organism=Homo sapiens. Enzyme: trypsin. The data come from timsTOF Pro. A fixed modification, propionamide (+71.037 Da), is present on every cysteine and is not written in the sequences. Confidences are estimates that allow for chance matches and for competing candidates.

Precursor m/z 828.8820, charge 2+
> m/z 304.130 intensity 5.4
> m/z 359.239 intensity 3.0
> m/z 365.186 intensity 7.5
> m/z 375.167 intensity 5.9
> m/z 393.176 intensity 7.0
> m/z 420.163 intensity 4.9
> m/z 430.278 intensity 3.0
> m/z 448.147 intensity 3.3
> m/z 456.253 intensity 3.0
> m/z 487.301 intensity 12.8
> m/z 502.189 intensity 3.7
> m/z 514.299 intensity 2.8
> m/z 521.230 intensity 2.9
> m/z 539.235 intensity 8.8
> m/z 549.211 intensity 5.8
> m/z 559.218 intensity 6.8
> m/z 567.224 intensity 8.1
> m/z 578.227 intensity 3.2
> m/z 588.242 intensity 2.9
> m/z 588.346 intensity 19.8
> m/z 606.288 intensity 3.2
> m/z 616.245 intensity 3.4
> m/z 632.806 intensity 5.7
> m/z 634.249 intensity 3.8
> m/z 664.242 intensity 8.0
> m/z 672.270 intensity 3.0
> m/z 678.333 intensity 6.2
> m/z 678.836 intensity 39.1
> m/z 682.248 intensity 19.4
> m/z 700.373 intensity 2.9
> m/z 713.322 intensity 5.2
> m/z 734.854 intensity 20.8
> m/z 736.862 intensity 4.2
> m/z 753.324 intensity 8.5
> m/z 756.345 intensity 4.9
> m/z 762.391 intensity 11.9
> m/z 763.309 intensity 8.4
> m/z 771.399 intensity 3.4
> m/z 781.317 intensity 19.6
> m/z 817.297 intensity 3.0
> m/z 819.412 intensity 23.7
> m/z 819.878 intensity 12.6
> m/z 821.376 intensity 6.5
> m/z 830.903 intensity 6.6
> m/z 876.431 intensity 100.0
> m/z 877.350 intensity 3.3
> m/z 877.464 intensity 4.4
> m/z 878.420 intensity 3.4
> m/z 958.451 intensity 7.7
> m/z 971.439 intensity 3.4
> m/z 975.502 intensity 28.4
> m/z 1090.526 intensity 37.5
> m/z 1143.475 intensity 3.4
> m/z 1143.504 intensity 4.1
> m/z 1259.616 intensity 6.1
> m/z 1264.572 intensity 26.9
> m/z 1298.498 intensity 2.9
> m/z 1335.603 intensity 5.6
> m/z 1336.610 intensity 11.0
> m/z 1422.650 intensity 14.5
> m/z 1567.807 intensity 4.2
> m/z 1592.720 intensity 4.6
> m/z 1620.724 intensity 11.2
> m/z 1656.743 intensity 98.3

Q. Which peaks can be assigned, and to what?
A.
* 359.239 = y3+ +LAR
* 430.278 = y4+ +A
* 487.301 = y5+ +G
* 588.346 = y6+ +T
* 762.391 = y7+ +C
* 819.412 = y8+ +G
* 876.431 = y9+ +G
* 975.502 = y10+ +V
* 1090.526 = y11+ +D
* 1264.572 = y12+ +C
* 1335.603 = y13+ +A
* 1422.650 = y14+ +S
* 393.176 = b4+
* 567.224 = b5+ +C
* 682.248 = b6+ +D
* 781.317 = b7+ +V
* 1298.498 = b13+
* 304.130 = b3-H2O+
* 375.167 = b4-H2O+
* 549.211 = b5-H2O+
* 664.242 = b6-H2O+
* 763.309 = b7-H2O+
* 877.350 = b9-H2O+
* 753.324 = a7+
* 819.878 = precursor-H2O++
* 1656.743 = precursor+
* 448.147 = int. SACD

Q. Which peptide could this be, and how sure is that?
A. {"FSSACDVGGCTGALAR": "high, 99%"}